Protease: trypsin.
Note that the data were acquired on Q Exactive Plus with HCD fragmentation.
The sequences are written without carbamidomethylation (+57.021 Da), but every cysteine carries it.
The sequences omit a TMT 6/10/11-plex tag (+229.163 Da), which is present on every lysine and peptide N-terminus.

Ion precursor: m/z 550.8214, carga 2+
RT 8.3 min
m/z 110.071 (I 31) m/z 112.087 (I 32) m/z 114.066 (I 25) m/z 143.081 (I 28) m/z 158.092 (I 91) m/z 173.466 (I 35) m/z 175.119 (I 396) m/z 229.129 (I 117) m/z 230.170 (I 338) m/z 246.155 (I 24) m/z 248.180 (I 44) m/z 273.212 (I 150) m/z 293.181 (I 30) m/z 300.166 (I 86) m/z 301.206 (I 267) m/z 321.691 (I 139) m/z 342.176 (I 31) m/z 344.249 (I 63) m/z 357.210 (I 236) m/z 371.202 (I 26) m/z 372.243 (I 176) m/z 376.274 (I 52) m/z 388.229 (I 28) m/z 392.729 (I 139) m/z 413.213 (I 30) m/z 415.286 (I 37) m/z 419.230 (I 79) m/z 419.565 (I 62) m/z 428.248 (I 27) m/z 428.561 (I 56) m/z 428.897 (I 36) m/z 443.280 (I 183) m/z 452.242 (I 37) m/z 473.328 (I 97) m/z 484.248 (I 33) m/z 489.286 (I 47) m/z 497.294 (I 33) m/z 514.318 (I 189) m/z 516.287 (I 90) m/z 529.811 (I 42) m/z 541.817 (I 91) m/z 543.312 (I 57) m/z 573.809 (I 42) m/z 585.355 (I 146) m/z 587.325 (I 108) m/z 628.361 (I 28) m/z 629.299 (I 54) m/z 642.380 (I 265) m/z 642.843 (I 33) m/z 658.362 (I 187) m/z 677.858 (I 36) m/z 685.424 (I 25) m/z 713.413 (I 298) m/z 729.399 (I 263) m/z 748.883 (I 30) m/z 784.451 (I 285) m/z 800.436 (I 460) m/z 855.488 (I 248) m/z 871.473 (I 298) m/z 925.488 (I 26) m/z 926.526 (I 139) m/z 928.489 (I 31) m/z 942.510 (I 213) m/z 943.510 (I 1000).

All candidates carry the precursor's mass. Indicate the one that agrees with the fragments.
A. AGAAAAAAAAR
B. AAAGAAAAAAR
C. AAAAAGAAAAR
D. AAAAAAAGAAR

Result: C, AAAAAGAAAAR.

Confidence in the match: 0.99
Labelled peaks:
y(10) 800.436
y(1) 175.119
cleaved tag 230.170
b(7) 713.413
b(8) 784.451
b(1) 301.206
b(6) 642.380
y(9) 729.399
b(9) 855.488
b(4) 514.318
y(8) 658.362
b(3) 443.280
b(2) 372.243
a(1) 273.212
b(5) 585.355
b(10) 926.526
y(2)-NH3 229.129
y(7) 587.325
y(1)-NH3 158.092
prec-H2O^2 541.817
y(6) 516.287
y(3)-NH3 300.166
a(2) 344.249
a(3) 415.286
imm(R-NH3) 112.087
int(AA) 143.081
y(4) 388.229
y(4)-NH3 371.202
y(2) 246.155